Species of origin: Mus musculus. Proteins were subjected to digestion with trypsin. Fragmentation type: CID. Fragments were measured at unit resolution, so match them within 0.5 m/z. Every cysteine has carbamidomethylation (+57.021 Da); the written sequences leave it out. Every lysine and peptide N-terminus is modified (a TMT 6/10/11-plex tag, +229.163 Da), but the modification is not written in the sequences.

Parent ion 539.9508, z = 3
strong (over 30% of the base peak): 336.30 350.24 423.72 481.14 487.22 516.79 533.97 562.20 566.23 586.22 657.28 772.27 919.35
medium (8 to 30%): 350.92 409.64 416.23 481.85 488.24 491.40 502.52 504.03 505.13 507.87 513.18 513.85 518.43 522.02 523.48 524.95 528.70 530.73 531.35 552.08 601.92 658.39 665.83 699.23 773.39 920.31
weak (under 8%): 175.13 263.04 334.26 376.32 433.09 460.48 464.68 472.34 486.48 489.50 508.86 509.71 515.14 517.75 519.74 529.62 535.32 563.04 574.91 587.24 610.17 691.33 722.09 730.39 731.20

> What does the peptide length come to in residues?
Residues: 12.

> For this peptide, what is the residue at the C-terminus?
Residue: arginine (R).

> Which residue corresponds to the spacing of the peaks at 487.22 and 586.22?
A gap of 99.00 fits valine (V), residue mass 99.07.

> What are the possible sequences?
CTAHFDAVAQIR (99%)

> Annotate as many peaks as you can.
y1 = 175.13; y3 = 416.23; y4 = 487.22; y5 = 586.22; y6 = 657.28; y7 = 772.27; y8 = 919.35; y9^2 = 528.70; b3 = 562.20; b4 = 699.23; b4^2 = 350.24; b5^2 = 423.72; b6^2 = 481.14; b7^2 = 516.79; b8^2 = 566.23; b9^2 = 601.92; b10^2 = 665.83; y9-H2O^2 = 519.74; b7-H2O^2 = 507.87; parent-H2O^3 = 533.97; y4 M+1 = 488.24; b3 M+1 = 563.04; y5 M+1 = 587.24; y6 M+1 = 658.39; y7 M+1 = 773.39; y8 M+1 = 920.31